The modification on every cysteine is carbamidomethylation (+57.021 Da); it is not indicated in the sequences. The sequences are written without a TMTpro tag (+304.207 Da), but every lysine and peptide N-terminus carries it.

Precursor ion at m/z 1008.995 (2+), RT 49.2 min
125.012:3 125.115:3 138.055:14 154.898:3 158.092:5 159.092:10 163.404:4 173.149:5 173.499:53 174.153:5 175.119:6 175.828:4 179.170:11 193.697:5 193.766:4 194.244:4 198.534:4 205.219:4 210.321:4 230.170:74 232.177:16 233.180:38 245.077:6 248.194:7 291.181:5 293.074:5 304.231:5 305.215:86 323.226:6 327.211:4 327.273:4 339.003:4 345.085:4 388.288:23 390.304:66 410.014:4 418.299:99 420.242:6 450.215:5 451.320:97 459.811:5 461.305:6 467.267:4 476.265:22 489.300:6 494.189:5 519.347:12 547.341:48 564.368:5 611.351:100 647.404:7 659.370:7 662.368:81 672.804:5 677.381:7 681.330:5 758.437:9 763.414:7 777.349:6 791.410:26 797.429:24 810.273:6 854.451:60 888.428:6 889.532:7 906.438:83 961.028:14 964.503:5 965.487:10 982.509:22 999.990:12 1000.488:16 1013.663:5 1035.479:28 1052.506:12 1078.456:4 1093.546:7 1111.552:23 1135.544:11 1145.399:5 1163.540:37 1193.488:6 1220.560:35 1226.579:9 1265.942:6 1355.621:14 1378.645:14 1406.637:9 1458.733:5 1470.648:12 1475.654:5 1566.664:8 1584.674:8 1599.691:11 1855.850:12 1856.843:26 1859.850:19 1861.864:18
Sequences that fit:
1. IEDEDEQGWCK, probability 99%
Elemental formula: C74[13C]14H135N17[15N]4O30S; Theoretical neutral mass: 2015.9756 Da; Matched intensity: 64%; Backbone bonds with an ion: 10 of 10; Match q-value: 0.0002; Protein match: Protein kinase C and casein kinase substrate in neurons 2 protein (Pacsin2, Q9QY17); Position in protein: 458-468; Protein's organism: Rattus norvegicus; Order taken from the database: none
Fragment assignments: 159.092 (immonium W), 245.077 (int ED), 305.215 (cleaved tag), 390.304 (a1), 418.299 (b1), 451.320 (y1), 519.347 (a2), 547.341 (b2), 611.351 (y2), 662.368 (b3), 763.414 (a4), 791.410 (b4), 797.429 (y3), 854.451 (y4), 888.428 (b5-H2O), 906.438 (b5), 965.487 (y5-NH3), 982.509 (y5), 999.990 (precursor-H2O^2), 1000.488 (precursor-NH3^2), 1035.479 (b6), 1093.546 (y6-H2O), 1111.552 (y6), 1135.544 (a7), 1163.540 (b7), 1220.560 (b8), 1226.579 (y7), 1355.621 (y8), 1378.645 (a9), 1406.637 (b9), 1470.648 (y9), 1566.664 (b10), 1599.691 (y10)

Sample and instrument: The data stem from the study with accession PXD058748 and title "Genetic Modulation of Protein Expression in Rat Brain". The sample is from Rattus norvegicus. Experimental condition: material: whole brain. The enzyme used for digestion was trypsin. Spectra were recorded on Orbitrap Fusion using HCD fragmentation.